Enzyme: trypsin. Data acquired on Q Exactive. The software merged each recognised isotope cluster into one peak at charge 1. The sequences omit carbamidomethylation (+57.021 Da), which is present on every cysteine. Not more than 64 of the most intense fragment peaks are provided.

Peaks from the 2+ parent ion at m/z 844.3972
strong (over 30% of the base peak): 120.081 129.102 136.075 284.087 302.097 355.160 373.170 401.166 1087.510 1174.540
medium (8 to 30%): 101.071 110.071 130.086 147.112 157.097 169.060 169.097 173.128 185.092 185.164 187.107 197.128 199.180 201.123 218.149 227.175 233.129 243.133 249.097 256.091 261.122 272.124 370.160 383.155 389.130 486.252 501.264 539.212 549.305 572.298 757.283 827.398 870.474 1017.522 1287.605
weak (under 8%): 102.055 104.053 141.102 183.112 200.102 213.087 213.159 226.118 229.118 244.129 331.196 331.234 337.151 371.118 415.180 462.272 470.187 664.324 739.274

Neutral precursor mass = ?
The neutral mass is 1686.780 Da, from (m/z − 1.00728) × 2.

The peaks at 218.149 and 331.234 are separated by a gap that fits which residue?
The gap amounts to 113.085; the matching residue is leucine or isoleucine (L/I) at residue mass 113.084.

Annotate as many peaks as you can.
y(1) (147.112), y(2) (218.149), y(3) (331.234), y(4) (462.272), y(5) (549.305), y(6) (664.324), y(7) (827.398), y(9) (1087.510), y(10) (1174.540), b(3) (302.097), b(4) (401.166), y(1)-H2O (129.102), y(1)-NH3 (130.086), y(2)-NH3 (201.123), b(2)-H2O (169.060), b(3)-H2O (284.087), b(4)-H2O (383.155), a(1) (102.055), a(4) (373.170), SP-CO internal (157.097), SP internal (185.092), VI-CO internal (185.164), VI internal (213.159), PY-CO internal (233.129), PY internal (261.122), GDV internal (272.124), PYYD internal (539.212), PYYDSM internal (757.283), immonium M (104.053), immonium Y (136.075)

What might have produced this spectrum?
* EGDVISPYYDSMIAK [very high]

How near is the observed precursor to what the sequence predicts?
By calculation the m/z is 844.3978, which means an error of -0.7 ppm.

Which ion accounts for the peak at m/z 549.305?
The ion y(5) gives the peak at m/z 549.305; it corresponds to the last 5 residues (SMIAK), charge 1+.

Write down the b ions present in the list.
b3 and b4.

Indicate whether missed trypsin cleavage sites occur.
No site was missed.